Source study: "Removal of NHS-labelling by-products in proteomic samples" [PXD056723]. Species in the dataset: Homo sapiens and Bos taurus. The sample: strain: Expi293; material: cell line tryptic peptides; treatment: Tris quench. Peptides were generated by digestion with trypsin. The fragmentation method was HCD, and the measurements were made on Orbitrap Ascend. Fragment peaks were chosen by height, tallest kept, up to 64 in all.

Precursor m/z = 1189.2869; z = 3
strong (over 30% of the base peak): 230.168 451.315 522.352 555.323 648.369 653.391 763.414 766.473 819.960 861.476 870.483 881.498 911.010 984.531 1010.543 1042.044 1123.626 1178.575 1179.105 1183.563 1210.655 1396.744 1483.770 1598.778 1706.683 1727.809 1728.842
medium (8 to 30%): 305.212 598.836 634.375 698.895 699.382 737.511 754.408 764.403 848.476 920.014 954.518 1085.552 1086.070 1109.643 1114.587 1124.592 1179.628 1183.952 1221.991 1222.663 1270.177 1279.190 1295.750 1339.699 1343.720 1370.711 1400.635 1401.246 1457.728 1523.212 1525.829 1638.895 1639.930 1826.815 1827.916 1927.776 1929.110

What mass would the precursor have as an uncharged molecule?
3564.839 Da, found by subtracting 1.00728 from the m/z and multiplying the difference by 3.

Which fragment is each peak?
305.212  tag ion
451.315  y1
522.352  y2
555.323  b4^2+
598.836  b5^2+
648.369  b6^2+
653.391  y3
698.895  b7^2+
737.511  b1
754.408  b8-H2O^2+
763.414  b8^2+
766.473  y4
819.960  b9^2+
861.476  b10-H2O^2+
870.483  b10^2+
881.498  y5
911.010  b11-H2O^2+
920.014  b11^2+
984.531  b12^2+
1010.543  y6
1042.044  b13^2+
1085.552  b14^2+
1109.643  b4
1123.626  y7
1179.628  b5-NH3
1210.655  y8
1295.750  b6
1339.699  y9
1483.770  y11
1525.829  b8
1598.778  y12
1638.895  b9
1727.809  y13

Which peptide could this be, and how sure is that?
(+304.21)-K(+304.21)QEDSVTELTVEDSGESLEDLMAK(+304.21)
Estimated confidence: 99%
Runners-up: -

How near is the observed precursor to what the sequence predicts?
Error in ppm: -4.2 (calculated m/z 1189.2919).

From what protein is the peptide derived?
Ubiquitin-like modifier-activating enzyme 5 (UBA5, Q9GZZ9, Homo sapiens), residues 377 to 400.